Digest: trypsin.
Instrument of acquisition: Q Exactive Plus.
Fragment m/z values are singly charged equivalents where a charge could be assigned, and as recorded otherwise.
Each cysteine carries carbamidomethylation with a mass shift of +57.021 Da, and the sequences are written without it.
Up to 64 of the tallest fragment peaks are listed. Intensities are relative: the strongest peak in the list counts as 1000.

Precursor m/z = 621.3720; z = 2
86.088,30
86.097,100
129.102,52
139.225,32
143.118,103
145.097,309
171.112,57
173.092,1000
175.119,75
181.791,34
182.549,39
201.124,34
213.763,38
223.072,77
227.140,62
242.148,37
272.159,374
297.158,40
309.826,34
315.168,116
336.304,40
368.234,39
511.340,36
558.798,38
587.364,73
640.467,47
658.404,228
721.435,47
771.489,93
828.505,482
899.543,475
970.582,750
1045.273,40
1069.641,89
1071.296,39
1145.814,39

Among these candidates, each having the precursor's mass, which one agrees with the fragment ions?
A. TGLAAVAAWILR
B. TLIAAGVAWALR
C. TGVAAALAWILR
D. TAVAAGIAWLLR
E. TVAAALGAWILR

Candidate D. Matched fragment ions of the b and y series: 7 for A, 1 for B, 4 for C, 10 for D and 8 for E.

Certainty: secure, 99%
Fragment assignments:
b2	173.09
y9	970.58
y7	828.51
y8	899.54
b3	272.16
a2	145.10
y5	658.40
AV-CO internal	143.12
imm. L/I	86.10
y6	771.49
y10	1069.64
y1	175.12
y4	587.36
AV internal	171.11
AVA internal	242.15